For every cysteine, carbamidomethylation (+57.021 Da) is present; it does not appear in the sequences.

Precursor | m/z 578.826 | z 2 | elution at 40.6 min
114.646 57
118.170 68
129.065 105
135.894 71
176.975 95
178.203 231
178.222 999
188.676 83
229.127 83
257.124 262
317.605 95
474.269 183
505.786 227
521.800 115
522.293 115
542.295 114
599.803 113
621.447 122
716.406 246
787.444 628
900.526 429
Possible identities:
#1 GAQLAK[GG]DIAR (0.99)
Elemental formula: C48H85N17O16; Theoretical neutral mass: 1155.6360 Da; Share of listed intensity explained: 51%; From protein: U2 small nuclear ribonucleoprotein A' (SNRPA1, P09661); Location: 167-176
Fragment matches:
114.646 57 ?
118.170 68 ?
129.065 105 b2
135.894 71 ?
176.975 95 ?
178.203 231 ?
178.222 999 ?
188.676 83 ?
229.127 83 a3
257.124 262 b3
317.605 95 ?
474.269 183 y4
505.786 227 y8-H2O^2
521.800 115 ?
522.293 115 ?
542.295 114 internal LAK[GG]D
599.803 113 ?
621.447 122 ?
716.406 246 y5
787.444 628 y6
900.526 429 y7

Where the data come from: Source organism: Homo sapiens. Conditions of this sample: strain: HEK293T; material: cells; genotype: mysterin RING finger and RZ finger mutant (H4014N/H4509A) overexpression; extract: K-ε-GG ubiquitin remnant peptide enrichment. Cleavage enzyme: trypsin. Instrument: Orbitrap Fusion Lumos; fragmentation: HCD.